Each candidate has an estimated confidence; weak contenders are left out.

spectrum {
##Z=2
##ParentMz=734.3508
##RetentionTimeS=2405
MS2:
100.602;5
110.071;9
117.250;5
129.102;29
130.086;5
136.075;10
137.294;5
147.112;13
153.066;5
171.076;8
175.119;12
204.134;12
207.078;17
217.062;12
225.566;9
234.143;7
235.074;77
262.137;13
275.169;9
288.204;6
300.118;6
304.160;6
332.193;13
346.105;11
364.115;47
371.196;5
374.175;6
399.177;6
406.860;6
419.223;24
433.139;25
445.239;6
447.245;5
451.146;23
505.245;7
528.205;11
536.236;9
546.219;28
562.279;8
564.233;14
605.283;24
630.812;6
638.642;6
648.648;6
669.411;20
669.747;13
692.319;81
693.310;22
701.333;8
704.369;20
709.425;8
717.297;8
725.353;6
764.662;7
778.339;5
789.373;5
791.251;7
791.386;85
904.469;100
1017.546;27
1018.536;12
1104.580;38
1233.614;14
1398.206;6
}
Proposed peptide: M[+15.9949]SQ[+0.9840]SIIVSGESGAGK (confidence 99%)
Modified residues: oxidation on M1 and deamidation on Q3; Formula: C59H102N16O25S; Mass error: -3.6 ppm; Intensity explained: 71%; Bond coverage: 12 of 14; Observed mass: 1466.687 Da; Order taken from the database: M1-S2, G9-E10
Ions assigned:
m/z 129.10: y1-H2O
m/z 130.09: y1-NH3
m/z 147.11: y1
m/z 171.08: b2-CH4SO
m/z 204.13: y2
m/z 207.08: a2
m/z 217.06: b2-H2O
m/z 235.07: b2
m/z 275.17: y3
m/z 300.12: b3-CH4SO
m/z 332.19: y4
m/z 346.11: b3-H2O
m/z 364.12: b3
m/z 419.22: y5
m/z 433.14: b4-H2O
m/z 451.15: b4
m/z 536.24: a5
m/z 546.22: b5-H2O
m/z 564.23: b5
m/z 605.28: y7
m/z 692.32: y8
m/z 725.35: prec-H2O²⁺
m/z 791.39: y9
m/z 904.47: y10
m/z 1017.55: y11
m/z 1104.58: y12
m/z 1233.61: y13

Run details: The origin of the sample is Homo sapiens. The sample: material: cells; treatment: bait: FLAG-S-USP46; extract: tandem affinity purification (anti-FLAG then S-protein). Protease used: trypsin. Acquired on Q Exactive with HCD.